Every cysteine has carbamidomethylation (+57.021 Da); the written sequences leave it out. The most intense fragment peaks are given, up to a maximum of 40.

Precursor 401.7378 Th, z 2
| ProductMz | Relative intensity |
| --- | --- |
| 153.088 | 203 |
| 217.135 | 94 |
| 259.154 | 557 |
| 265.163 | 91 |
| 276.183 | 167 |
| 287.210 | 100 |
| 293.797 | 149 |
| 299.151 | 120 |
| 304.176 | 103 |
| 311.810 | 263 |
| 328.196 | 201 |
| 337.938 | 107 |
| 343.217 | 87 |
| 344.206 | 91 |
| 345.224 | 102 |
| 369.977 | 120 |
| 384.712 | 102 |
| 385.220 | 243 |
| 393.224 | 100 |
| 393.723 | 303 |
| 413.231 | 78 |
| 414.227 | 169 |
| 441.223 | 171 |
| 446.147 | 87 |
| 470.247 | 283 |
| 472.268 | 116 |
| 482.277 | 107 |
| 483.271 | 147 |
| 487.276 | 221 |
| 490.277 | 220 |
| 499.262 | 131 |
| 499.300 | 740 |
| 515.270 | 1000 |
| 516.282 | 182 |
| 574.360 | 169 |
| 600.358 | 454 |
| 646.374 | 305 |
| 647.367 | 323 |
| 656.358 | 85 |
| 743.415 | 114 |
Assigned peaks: a2 (276.183) | b2 (304.176) | y3-17 (328.196) | y3 (345.224) | y4-17 (385.220) | p-17^2 (393.224) | b4-17 (441.223) | y5-17 (482.277) | a5 (487.276) | y5 (499.300) | b5 (515.270) | y6 (646.374)
Putative peptide: RFPGGIR
ID confidence: fairly confident, 95%
Formula: C36H59N13O8; Precursor mass error: +0.1 ppm; Share of listed intensity explained: 41%; Bonds covered: 4 of 6; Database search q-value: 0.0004; Measured neutral mass: 801.461 Da

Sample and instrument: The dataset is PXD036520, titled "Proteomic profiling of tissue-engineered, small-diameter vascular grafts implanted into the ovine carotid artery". The sample originates from Ovis aries. The digestion used trypsin. Mass spectrometer used: timsTOF Pro.